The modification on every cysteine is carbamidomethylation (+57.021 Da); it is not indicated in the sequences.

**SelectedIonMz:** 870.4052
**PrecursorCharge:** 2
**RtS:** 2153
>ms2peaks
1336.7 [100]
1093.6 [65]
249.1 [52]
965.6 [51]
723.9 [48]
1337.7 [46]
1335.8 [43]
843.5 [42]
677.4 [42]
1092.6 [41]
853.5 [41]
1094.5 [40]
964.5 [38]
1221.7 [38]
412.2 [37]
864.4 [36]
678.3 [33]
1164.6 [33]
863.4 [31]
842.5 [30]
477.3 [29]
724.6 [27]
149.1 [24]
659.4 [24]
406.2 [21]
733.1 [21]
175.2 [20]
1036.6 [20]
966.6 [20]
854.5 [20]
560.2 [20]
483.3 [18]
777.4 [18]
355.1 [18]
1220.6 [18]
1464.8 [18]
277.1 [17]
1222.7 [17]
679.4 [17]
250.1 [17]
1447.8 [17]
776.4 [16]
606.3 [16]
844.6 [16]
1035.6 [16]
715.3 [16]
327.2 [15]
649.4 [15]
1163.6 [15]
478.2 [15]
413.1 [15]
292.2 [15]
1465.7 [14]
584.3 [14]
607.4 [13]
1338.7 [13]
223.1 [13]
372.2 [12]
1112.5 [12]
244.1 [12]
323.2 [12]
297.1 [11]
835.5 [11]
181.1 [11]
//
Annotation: {"175.2": "y1", "406.2": "y3", "477.3": "y4", "606.3": "y5", "677.4": "y6", "863.4": "y8", "964.5": "y9", "1035.6": "y10", "1092.6": "y11", "1163.6": "y12", "1220.6": "y13", "1335.8": "y14", "277.1": "b2", "560.2": "b5-NH3", "249.1": "a2", "659.4": "y6-H2O or y14-H2O++", "776.4": "y7 or b8"}
Shortlist:
#1 LYQN[Deamidated]GAGATSVAEAACR (prob. 85%)
Molecular formula: C71H114N22O27S
Theoretical neutral mass: 1738.7944 Da
Share of listed intensity explained: 28%
Organism: Trypanosoma brucei
Neutral mass: 1738.796 Da

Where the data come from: Species of origin: Trypanosoma brucei. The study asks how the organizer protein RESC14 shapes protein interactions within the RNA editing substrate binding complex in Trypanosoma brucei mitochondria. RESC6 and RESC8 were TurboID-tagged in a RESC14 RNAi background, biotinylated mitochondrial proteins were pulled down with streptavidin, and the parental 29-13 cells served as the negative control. Experimental condition: strain: procyclic form 29-13; material: mitochondrial extract; extract: streptavidin pulldown of biotinylated proteins; genotype: RESC6-TurboID, RESC14 RNAi. Proteins were digested with trypsin. Mass spectrometer: Orbitrap Fusion Lumos. Fragmentation method: HCD. Expect fragment mass errors of up to 0.5 m/z.